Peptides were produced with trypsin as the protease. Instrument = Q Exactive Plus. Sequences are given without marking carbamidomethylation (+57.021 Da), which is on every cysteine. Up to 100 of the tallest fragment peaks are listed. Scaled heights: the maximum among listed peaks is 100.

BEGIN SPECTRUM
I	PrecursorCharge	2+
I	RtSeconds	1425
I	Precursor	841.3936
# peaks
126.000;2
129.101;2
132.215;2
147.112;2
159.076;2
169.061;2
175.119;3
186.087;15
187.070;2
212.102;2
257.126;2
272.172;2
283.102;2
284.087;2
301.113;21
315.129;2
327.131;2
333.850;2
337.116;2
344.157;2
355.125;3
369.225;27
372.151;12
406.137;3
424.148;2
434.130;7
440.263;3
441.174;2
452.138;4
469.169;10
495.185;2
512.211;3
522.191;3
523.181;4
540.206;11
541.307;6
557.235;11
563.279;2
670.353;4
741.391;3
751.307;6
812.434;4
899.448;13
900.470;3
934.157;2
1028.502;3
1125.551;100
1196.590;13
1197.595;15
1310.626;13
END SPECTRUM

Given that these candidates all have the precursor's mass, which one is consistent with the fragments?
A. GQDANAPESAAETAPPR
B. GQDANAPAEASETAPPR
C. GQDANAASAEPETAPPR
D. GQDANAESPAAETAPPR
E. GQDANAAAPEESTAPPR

Option A: GQDANAPESAAETAPPR. Matches among the b and y ions: 18 for A, 15 for B, 14 for C, 16 for D and 13 for E.

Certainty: 0.99
Peak identities:
  175.119 y1
  272.172 y2
  369.225 y3
  440.263 y4
  541.307 y5
  670.353 y6
  741.391 y7
  812.434 y8
  899.448 y9
  1028.502 y10
  1125.551 y11
  563.279 y11++
  1196.590 y12
  1310.626 y13
  186.087 b2
  301.113 b3
  372.151 b4
  557.235 b6
  169.061 b2-NH3
  283.102 b3-H2O
  284.087 b3-NH3
  355.125 b4-NH3
  469.169 b5-NH3
  540.206 b6-NH3
  344.157 a4
  159.076 SA internal
  187.070 DA internal
  257.126 ANA internal
  315.129 QDA internal
  1197.595 y12 isotope